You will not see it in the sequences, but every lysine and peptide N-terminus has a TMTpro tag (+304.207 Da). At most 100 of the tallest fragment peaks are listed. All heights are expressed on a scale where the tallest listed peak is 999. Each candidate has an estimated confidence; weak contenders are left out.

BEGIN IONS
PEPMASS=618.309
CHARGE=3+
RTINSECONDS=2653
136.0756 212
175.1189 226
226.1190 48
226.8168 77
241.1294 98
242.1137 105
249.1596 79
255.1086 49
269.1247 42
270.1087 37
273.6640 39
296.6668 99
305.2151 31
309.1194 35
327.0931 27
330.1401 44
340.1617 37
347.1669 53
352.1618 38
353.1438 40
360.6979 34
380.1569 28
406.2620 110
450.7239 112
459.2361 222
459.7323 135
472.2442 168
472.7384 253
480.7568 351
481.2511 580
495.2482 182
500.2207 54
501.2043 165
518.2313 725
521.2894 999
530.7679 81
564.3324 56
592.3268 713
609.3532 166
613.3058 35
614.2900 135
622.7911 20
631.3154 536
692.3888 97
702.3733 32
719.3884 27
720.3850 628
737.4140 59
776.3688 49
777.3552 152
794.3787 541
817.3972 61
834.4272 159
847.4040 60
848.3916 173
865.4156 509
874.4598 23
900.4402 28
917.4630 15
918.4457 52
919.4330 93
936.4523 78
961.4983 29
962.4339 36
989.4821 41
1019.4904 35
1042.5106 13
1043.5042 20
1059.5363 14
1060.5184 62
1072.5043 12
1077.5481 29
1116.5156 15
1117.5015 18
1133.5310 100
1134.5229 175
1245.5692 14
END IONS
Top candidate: TDAQNT(-h2o)AAYIGNGDR 0.90
Mods: dehydration on T6
Elemental formula: C71[13C]7H122N22[15N]2O28
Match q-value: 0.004
Neutral mass: 1851.905 Da
Residues the ladder does not order: G11-N12, G13-D14
Annotation:
| m/z | ion |
|---|---|
| 175.1189 | y(1) |
| 347.1669 | y(3) |
| 518.2313 | y(5) |
| 631.3154 | y(6) |
| 794.3787 | y(7) |
| 865.4156 | y(8) |
| 936.4523 | y(9) |
| 1019.4904 | y(10) |
| 1133.5310 | y(11) |
| 406.2620 | b(1) |
| 521.2894 | b(2) |
| 592.3268 | b(3) |
| 720.3850 | b(4) |
| 834.4272 | b(5) |
| 917.4630 | b(6) |
| 1059.5363 | b(8) |
| 330.1401 | y(3)-NH3 |
| 500.2207 | y(5)-H2O |
| 501.2043 | y(5)-NH3 |
| 613.3058 | y(6)-H2O |
| 614.2900 | y(6)-NH3 |
| 776.3688 | y(7)-H2O |
| 777.3552 | y(7)-NH3 |
| 847.4040 | y(8)-H2O |
| 848.3916 | y(8)-NH3 |
| 918.4457 | y(9)-H2O |
| 919.4330 | y(9)-NH3 |
| 1116.5156 | y(11)-NH3 |
| 622.7911 | y(12)-NH3^2 |
| 702.3733 | b(4)-H2O |
| 817.3972 | b(5)-NH3 |
| 900.4402 | b(6)-NH3 |
| 1042.5106 | b(8)-NH3 |
| 564.3324 | a(3) |
| 692.3888 | a(4) |
| 226.1190 | int(T(-h2o)AA) |
| 269.1247 | int(NT(-h2o)A) |
| 340.1617 | int(NT(-h2o)AA) |
| 136.0756 | Y immonium |
| 305.2151 | whole tag |

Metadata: Protein cleavage by trypsin. The peptides were measured on Orbitrap Fusion Lumos.